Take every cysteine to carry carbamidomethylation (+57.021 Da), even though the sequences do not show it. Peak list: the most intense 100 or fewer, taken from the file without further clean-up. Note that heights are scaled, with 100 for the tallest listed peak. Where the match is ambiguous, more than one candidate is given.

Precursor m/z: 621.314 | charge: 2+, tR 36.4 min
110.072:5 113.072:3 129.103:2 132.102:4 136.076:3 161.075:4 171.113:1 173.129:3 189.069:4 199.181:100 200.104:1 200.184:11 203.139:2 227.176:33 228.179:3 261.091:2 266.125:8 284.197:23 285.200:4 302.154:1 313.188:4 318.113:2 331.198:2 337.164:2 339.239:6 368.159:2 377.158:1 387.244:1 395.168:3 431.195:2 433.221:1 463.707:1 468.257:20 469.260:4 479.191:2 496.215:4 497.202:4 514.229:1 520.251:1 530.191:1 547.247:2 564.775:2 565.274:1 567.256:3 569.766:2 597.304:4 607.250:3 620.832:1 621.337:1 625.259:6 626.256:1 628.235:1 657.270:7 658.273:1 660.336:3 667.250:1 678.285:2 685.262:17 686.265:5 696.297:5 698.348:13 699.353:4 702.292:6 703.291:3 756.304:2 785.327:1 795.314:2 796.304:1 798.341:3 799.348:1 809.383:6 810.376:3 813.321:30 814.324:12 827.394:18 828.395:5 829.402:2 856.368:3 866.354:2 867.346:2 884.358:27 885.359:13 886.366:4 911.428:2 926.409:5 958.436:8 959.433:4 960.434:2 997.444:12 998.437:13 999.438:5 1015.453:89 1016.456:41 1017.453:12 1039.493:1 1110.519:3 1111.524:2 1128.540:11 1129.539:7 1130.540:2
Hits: {"LLGMETEHQAL": 0.99}
Modified residues: none
Explained intensity: 72%
Bonds covered: 10 of 10
Protein match: Tuftelin (TUFT1, Q9NNX1)
Residues: 236-246
Protein's organism: Homo sapiens
Labelled peaks:
H immonium: 110.072
y1: 132.102
int GM-28: 161.075
int LG: 171.113
int GM: 189.069
a2: 199.181
int QA: 200.104
a2 13C: 200.184
y2: 203.139
b2: 227.176
b2 13C: 228.179
int ME: 261.091
int HQ: 266.125
b3: 284.197
b3 13C: 285.200
int LGM: 302.154
y3-18: 313.188
int GME: 318.113
y3: 331.198
int HQA: 337.164
int TEH: 368.159
int EHQ-18: 377.158
int EHQ: 395.168
int LGME: 431.195
y4: 468.257
y4 13C: 469.260
int TEHQ: 496.215
int ETEH: 497.202
b9^2: 520.251
b10-17^2: 547.247
y10^2: 564.775
y10^2 13C: 565.274
y5: 597.304
y6: 698.348
y6 13C: 699.353
y7-18: 809.383
y7-17: 810.376
y7: 827.394
y7 13C: 828.395
y7 13C2: 829.402
b8: 911.428
y8: 958.436
y8 13C: 959.433
y8 13C2: 960.434
y9-18: 997.444
y9-17: 998.437
y9-17 13C: 999.438
y9: 1015.453
y9 13C: 1016.456
y9 13C2: 1017.453
b9: 1039.493
b10: 1110.519
b10 13C: 1111.524
y10: 1128.540
y10 13C: 1129.539
y10 13C2: 1130.540

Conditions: Organism(s): Homo sapiens. Fragmentation was done with HCD.